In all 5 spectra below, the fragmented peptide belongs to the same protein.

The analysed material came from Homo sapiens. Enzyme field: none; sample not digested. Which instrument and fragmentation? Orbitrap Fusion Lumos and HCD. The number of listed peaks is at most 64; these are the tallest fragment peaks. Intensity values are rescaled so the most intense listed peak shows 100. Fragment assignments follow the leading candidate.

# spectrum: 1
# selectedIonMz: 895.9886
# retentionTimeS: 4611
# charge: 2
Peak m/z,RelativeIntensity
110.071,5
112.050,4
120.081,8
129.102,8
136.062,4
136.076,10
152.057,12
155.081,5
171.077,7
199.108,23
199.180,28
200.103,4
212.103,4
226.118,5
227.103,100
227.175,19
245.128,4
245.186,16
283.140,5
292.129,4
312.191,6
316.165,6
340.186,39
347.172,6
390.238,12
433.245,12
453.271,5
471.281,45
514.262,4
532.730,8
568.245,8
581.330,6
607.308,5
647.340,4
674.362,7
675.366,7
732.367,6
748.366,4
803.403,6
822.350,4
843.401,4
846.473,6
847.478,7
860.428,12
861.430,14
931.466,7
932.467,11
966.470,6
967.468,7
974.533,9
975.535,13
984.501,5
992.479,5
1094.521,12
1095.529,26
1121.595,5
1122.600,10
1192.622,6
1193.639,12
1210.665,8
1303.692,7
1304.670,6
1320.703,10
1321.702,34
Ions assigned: 120.081 imm(F); 136.076 imm(Y); 199.180 a(2); 227.175 b(2); 245.186 y(2); 292.129 internal-YAG; 340.186 internal-PEI; 347.172 internal-AQF; 390.238 b(3); 453.271 y(4)-H2O; 471.281 y(4); 581.330 y(5)-H2O; 647.340 b(6); 846.473 b(8); 974.533 b(9); 1121.595 b(10); 1192.622 b(11); 1320.703 b(12)
Call: IIYAGEKAQFAQPEIL
Reliability: 99%

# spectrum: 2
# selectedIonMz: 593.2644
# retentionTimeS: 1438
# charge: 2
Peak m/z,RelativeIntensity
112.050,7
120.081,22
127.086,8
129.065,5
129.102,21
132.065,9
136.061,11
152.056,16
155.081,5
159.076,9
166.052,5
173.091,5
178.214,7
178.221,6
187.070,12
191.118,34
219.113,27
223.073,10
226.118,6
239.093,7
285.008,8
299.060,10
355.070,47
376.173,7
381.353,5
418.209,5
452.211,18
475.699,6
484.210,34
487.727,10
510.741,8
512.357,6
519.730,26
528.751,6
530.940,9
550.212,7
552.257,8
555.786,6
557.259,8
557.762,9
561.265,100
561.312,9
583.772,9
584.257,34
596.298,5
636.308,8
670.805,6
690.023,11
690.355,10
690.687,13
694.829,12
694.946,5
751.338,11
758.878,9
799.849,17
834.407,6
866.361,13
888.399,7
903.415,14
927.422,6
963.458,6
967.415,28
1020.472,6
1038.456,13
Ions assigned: 120.081 imm(F); 159.076 y(2)-CH4SO; 166.052 y(1); 191.118 a(2); 219.113 b(2); 223.073 y(2); 376.173 y(6)++; 452.211 y(8)-CH4SO++; 475.699 y(8)-NH3++; 484.210 y(8)++; 487.727 y(9)-CH4SO++; 510.741 b(9)++; 519.730 y(9)++; 550.212 b(5); 561.265 precursor-CH4SO++; 584.257 precursor-H2O++; 636.308 y(5); 751.338 y(6); 834.407 b(7); 866.361 y(7); 903.415 y(8)-CH4SO; 963.458 b(8); 967.415 y(8); 1020.472 b(9); 1038.456 y(9)
Call: FATDDRKEGM(ox)
Reliability: 99%

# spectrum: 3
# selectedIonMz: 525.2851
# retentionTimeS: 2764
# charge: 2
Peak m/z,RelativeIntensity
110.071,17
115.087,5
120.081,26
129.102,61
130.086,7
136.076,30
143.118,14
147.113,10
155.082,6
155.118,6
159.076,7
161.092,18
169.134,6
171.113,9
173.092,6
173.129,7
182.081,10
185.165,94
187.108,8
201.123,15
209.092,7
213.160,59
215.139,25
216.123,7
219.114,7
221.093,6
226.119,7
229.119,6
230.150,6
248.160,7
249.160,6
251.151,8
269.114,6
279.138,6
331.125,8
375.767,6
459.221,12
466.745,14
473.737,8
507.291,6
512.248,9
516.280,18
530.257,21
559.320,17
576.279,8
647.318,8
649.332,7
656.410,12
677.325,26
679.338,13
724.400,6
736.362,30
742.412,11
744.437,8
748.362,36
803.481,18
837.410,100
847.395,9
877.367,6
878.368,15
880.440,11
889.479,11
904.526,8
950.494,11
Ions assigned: 120.081 imm(F); 159.076 internal-TG; 161.092 y(2); 185.165 a(2); 213.160 b(2); 215.139 internal-LT; 219.114 internal-AF; 331.125 internal-TGGD; 466.745 y(10)-H2O++; 507.291 y(5); 516.280 precursor-H2O++; 679.338 y(7); 724.400 b(8)-H2O; 736.362 y(8); 742.412 b(8); 837.410 y(9); 889.479 b(9); 950.494 y(10)
Call: VLTGGDKAFAA
Reliability: 99%

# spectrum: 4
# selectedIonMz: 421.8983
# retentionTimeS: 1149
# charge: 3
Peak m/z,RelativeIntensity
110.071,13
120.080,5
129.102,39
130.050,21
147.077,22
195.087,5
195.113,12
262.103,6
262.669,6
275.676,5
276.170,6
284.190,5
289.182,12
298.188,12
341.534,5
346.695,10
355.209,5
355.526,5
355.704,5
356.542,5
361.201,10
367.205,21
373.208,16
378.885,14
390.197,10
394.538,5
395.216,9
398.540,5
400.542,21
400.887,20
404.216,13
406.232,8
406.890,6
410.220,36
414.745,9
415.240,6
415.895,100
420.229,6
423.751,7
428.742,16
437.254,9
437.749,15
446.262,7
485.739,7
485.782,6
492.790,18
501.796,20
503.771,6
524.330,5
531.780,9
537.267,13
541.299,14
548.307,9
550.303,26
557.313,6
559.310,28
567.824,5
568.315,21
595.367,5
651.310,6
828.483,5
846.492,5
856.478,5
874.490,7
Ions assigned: 120.080 imm(F); 130.050 y(1)-NH3; 147.077 y(1); 262.103 y(2); 262.669 b(4)-H2O++; 276.170 internal-FK; 298.188 b(5)-H2O++; 355.209 b(6)-H2O++; 355.704 b(6)-NH3++; 378.885 y(9)+++; 390.197 y(3); 415.895 precursor-H2O+++; 428.742 b(7)-H2O++; 437.749 b(7)++; 492.790 b(8)-H2O++; 501.796 b(8)++; 503.771 y(8)++; 524.330 b(4)-H2O; 537.267 y(4); 550.303 b(9)-H2O++; 559.310 b(9)++; 567.824 y(9)++; 595.367 b(5)-H2O; 651.310 y(5); 846.492 a(7); 856.478 b(7)-H2O; 874.490 b(7)
Call: EKRKANFKDQ
Reliability: 99%

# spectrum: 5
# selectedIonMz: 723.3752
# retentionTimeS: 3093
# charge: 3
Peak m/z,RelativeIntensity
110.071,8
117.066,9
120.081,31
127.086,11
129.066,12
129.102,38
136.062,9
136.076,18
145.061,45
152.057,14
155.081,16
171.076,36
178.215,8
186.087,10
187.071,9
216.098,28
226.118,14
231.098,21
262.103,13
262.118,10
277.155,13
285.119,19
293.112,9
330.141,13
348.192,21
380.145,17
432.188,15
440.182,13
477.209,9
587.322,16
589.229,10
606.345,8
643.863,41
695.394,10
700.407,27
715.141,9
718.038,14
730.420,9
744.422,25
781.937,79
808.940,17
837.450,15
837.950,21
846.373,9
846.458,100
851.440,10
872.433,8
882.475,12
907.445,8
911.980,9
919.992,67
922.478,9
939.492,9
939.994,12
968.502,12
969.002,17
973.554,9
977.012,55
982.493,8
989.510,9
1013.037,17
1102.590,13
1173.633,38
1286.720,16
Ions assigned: 117.066 a(2); 120.081 imm(F); 129.066 internal-GA; 136.076 imm(Y); 145.061 b(2); 186.087 internal-AN; 216.098 b(3); 262.118 internal-NF; 277.155 internal-YI; 293.112 internal-EY; 330.141 b(4); 440.182 internal-FEY; 477.209 b(5); 587.322 y(11)++; 589.229 b(6)-NH3; 643.863 y(12)++; 700.407 y(13)++; 781.937 y(14)++; 837.450 y(15)-H2O++; 837.950 y(15)-NH3++; 846.458 y(15)++; 919.992 y(16)++; 968.502 y(17)-NH3++; 969.002 y(17)-NH3++ isotope; 973.554 y(9); 977.012 y(17)++; 1102.590 y(10); 1173.633 y(11); 1286.720 y(12)
Call: SGANFEYIIAEKRGKNNTVG
Reliability: 99%

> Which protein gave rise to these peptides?
Enoyl-CoA hydratase, mitochondrial (ECHS1, P30084).

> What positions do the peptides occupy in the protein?
SGANFEYIIAEKRGKNNTVG (29-48), VLTGGDKAFAA (86-96), IIYAGEKAQFAQPEIL (151-166), FATDDRKEGM (267-276), EKRKANFKDQ (281-290).

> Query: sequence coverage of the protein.
23%, that is 67 of 290 residues.